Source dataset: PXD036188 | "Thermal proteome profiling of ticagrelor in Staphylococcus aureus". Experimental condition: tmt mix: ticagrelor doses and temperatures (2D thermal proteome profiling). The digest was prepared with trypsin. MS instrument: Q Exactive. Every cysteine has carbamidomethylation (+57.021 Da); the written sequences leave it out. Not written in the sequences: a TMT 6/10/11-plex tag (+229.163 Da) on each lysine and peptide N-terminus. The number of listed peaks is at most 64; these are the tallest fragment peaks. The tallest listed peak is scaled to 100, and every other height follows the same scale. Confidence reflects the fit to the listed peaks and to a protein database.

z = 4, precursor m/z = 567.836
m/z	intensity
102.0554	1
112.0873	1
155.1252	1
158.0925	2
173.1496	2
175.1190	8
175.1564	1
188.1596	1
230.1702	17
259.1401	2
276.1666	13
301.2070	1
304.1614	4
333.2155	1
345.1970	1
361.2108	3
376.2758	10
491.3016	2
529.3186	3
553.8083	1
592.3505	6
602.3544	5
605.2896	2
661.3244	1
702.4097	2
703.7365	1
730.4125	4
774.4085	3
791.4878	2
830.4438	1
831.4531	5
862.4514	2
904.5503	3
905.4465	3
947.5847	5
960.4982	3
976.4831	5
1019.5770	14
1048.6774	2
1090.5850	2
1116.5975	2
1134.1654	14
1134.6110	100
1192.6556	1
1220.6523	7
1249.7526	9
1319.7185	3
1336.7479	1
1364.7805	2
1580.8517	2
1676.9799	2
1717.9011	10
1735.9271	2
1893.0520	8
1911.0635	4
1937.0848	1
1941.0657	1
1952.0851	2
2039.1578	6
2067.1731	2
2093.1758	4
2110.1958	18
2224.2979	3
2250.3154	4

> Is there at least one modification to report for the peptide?
No, none.

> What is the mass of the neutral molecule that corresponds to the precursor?
That works out to 2267.315 Da: (m/z − 1.00728) × 4.

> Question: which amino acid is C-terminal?
The residue is lysine (K).

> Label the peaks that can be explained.
y1 = 376.2758 | y2 = 491.3016 | y3 = 592.3505 | y5 = 1048.6774 | y7 = 1249.7526 | y8 = 1364.7805 | y10 = 1580.8517 | b4 = 904.5503 | b5 = 1019.5770 | b6²⁺ = 553.8083 | b7 = 1220.6523 | b8 = 1319.7185 | b9 = 1676.9799 | b11 = 1893.0520 | a7 = 1192.6556 | imm(E) = 102.0554 | whole tag = 230.1702

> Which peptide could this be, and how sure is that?
TKSEDSNVKTDK - 99%

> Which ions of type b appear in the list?
b4, b5, b6, b7, b8, b9 and b11.

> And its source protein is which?
DM13 domain-containing protein (ACR79_05695, Q83TG5), residues 37 to 48 (not unique: other genes encoding it, 6).

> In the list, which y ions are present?
y1, y2, y3, y5, y7, y8 and y10.

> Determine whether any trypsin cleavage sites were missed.
The missed-cleavage count is 2, with no cut after K2 and K9.